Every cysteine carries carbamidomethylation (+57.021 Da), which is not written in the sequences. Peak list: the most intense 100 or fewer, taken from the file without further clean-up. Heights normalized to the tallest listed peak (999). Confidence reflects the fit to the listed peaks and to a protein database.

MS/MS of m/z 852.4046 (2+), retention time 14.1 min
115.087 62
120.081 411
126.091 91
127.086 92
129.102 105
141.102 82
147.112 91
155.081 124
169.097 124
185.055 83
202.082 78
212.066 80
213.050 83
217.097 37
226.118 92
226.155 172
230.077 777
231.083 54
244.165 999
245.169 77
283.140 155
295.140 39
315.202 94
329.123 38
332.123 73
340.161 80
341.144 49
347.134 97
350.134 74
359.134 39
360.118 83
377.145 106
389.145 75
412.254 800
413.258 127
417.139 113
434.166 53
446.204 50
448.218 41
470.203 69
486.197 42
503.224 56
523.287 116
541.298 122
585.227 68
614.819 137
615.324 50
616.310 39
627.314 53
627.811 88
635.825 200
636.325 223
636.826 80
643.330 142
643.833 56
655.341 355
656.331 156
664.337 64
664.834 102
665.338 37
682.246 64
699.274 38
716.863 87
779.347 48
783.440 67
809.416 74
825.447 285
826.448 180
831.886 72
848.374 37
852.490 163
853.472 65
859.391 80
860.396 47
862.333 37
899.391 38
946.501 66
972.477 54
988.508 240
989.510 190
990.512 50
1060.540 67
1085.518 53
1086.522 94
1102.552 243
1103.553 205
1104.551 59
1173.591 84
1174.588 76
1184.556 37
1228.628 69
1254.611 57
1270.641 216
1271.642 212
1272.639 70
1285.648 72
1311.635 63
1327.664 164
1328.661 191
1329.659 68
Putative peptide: DNFGPANYK[Acetyl]NEPAPK (confidence 99%)
Formula: C76H110N20O25 | Precursor mass error: -0.3 ppm | Bonds covered: 13 of 14 | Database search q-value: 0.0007 | Protein match: Glutamate binding protein (gluB, O50494) | Protein positions: 258-272 | Observed mass: 1702.795 Da | Residues whose order the peaks leave open: D1-N2
Peak labels:
120.081,Imm-F
126.091,Imm-K(ac)-NH3
127.086,GP-CO internal
129.102,y1-H2O
141.102,PA-CO internal
147.112,y1
155.081,GP internal
169.097,PA internal
202.082,a2
212.066,b2-H2O
213.050,b2-NH3
226.118,GPA internal
226.155,y2-H2O
230.077,b2
231.083,b2 iso1
244.165,y2
245.169,y2 iso1
283.140,PAN internal
315.202,y3
340.161,GPAN internal
341.144,NEP internal
359.134,b3-H2O
360.118,b3-NH3
377.145,b3
412.254,y4
413.258,y4 iso1
417.139,b4-NH3
434.166,b4
446.204,PANY internal
448.218,NYK[Acetyl] internal
523.287,y5-H2O
541.298,y5
585.227,b6-NH3
616.310,PANYK[Acetyl] internal
627.314,y11-NH3²⁺
635.825,y11²⁺
636.325,y11²⁺ iso1
636.826,y11²⁺ iso2
655.341,y6
664.337,y12²⁺
664.834,y12²⁺ iso1
665.338,y12²⁺ iso2
699.274,b7-NH3
779.347,b14²⁺
825.447,y7
826.448,y7 iso1
862.333,b8-NH3
988.508,y8
989.510,y8 iso1
990.512,y8 iso2
1085.518,y9-NH3
1102.552,y9
1103.553,y9 iso1
1104.551,y9 iso2
1173.591,y10
1174.588,y10 iso1
1270.641,y11
1271.642,y11 iso1
1272.639,y11 iso2
1327.664,y12
1328.661,y12 iso1
1329.659,y12 iso2

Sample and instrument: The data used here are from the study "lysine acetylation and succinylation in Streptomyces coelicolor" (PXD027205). The material is from Streptomyces coelicolor. The study maps lysine acetylation and succinylation in Streptomyces coelicolor and tests how deleting the sirtuin-type deacylases CobB1 and CobB2 changes them. Wild type was profiled for the acetylome, and wild type, ∆SccobB1 and ∆SccobB2 were quantified in three biological replicates after antibody enrichment of acetylated or succinylated peptides. Mycelium from TSB with 50 mM glucose was lysed in urea buffer with deacetylase inhibitors, TCA-precipitated and trypsin-digested. Acetyl- or succinyl-lysine peptides were enriched with antibody beads and run by nanoLC-MS/MS, data-dependent top 20, on a Q Exactive Orbitrap. The sample: strain: M145; material: mycelium cells; medium: TSB with 50 mM glucose; time: log phase, 2 days. The protease used was trypsin. Mass spectrometer: Q Exactive HF-X. Fragmentation method: HCD.